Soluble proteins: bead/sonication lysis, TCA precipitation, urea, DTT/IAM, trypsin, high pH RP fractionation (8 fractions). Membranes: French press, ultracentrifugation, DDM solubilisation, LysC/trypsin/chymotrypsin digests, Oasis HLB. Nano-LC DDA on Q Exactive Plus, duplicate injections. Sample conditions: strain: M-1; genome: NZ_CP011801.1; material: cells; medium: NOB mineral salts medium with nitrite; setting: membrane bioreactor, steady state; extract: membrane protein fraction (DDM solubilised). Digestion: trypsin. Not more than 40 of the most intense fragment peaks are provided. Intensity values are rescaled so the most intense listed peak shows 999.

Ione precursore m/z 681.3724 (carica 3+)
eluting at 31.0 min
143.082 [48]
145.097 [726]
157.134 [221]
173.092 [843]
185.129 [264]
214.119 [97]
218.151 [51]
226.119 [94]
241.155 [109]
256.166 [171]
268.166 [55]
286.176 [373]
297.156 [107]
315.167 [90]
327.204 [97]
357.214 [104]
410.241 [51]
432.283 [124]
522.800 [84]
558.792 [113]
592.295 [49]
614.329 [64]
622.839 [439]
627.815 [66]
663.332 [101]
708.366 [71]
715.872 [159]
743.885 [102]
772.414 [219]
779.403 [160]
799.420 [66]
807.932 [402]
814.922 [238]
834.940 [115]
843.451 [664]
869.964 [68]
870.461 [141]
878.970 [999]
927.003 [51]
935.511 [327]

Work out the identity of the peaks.
  218.151 y2 +AK
  432.283 y4 +LT
  522.800 y9^2
  622.839 y11^2 +AE
  715.872 y13^2 +AD
  772.414 y14^2 +L
  807.932 y15^2 +A
  843.451 y16^2 +A
  878.970 y17^2 +A
  935.511 y18^2 +I
  173.092 b2 +TA
  286.176 b3 +I
  357.214 b4 +A
  614.329 y11-NH3^2
  799.420 y15-NH3^2
  834.940 y16-NH3^2
  869.964 y17-H2O^2
  870.461 y17-NH3^2
  927.003 y18-NH3^2
  268.166 b3-H2O
  410.241 b5-H2O
  145.097 a2
  143.082 AA internal
  157.134 AI-CO internal
  185.129 AI internal
  214.119 AAA internal
  256.166 AIA internal
  327.204 AIAA internal

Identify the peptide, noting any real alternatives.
{"TAIAAALADAENRARDLTAK": "almost certain, 99%"}

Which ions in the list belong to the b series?
b2, b3 and b4.

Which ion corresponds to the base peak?
The m/z 878.970 peak is y17^2, meaning the last 17 residues (AAALADAENRARDLTAK), charge 2+.

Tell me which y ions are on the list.
y2, y4, y9, y11, y13, y14, y15, y16, y17 and y18.

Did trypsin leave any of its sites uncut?
The peptide has 2, after R13 and R15.